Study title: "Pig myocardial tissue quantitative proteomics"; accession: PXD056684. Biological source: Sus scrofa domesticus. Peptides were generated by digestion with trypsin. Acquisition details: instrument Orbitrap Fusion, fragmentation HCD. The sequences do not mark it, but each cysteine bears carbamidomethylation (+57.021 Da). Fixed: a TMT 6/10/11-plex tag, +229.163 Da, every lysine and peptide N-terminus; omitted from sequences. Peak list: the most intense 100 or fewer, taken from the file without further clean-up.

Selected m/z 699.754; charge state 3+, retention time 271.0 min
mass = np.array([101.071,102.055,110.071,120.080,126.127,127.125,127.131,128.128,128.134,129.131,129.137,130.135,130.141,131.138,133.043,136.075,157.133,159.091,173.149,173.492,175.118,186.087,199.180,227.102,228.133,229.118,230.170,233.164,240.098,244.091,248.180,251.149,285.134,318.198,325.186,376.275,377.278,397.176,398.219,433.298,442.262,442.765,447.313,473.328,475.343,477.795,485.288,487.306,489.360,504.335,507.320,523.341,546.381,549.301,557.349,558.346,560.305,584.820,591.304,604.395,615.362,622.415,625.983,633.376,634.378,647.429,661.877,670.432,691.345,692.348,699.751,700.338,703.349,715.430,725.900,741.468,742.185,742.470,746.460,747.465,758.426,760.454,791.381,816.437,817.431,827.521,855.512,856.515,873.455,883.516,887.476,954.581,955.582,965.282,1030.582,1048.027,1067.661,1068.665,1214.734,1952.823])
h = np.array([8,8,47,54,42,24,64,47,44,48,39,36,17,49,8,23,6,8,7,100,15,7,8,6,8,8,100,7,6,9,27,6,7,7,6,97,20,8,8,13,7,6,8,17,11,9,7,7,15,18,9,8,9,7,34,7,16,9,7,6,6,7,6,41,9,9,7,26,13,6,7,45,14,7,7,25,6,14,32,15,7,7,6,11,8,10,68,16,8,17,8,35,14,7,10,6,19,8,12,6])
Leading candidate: VLDIANVLFHLEQK (secure, 99%)
Modified residues: only the fixed ones
Elemental formula: C92[13C]8H163N21[15N]2O25
Calculated monoisotopic mass: 2096.2400 Da
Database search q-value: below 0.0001
Annotation: Q immonium (101.071), E immonium (102.055), H immonium (110.071), F immonium (120.080), reporter ion (126.127), reporter ion (127.125), reporter ion (127.131), reporter ion (128.128), reporter ion (128.134), reporter ion (129.131), reporter ion (129.137), reporter ion (130.135), reporter ion (130.141), reporter ion (131.138), internal AN (186.087), internal LD (229.118), cleaved tag (230.170), internal HL (251.149), internal FH (285.134), y1 (376.275), y1 isotope (377.278), internal LFH (398.219), y5(2+) (442.262), y5(2+) isotope (442.765), y2-NH3 (487.306), y2 (504.335), b3 (557.349), y3-H2O (615.362), y3 (633.376), y3 isotope (634.378), b4 (670.432), precursor(3+) (699.751), b5 (741.468), b5 isotope (742.470), y4 (746.460), y4 isotope (747.465), a6 (827.521), b6 (855.512), b6 isotope (856.515), y5 (883.516), b7 (954.581), b7 isotope (955.582), y6 (1030.582), b8 (1067.661), b8 isotope (1068.665), b9 (1214.734)